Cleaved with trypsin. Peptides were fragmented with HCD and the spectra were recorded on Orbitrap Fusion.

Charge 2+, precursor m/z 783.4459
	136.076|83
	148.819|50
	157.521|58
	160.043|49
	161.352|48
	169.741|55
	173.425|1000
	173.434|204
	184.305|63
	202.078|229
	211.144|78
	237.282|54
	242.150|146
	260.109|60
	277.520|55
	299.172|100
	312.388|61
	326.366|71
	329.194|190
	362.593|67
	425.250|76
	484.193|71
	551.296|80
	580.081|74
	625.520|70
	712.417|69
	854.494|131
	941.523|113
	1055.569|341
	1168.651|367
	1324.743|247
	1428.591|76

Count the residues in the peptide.
Its length is 15 residues.

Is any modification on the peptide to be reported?
No.

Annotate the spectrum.
329.19 -> y3 | 854.49 -> y8 | 941.52 -> y9 | 1055.57 -> y10 | 1168.65 -> y11 | 1324.74 -> y13 | 242.15 -> b2 | 299.17 -> b3 | 425.25 -> y4-NH3

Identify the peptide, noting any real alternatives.
* LQGVLNSAPLMLPGR (99%)

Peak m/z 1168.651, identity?
m/z: 1168.651 | Ion: y11 | Description: the last 11 residues (LNSAPLMLPGR), charge 1+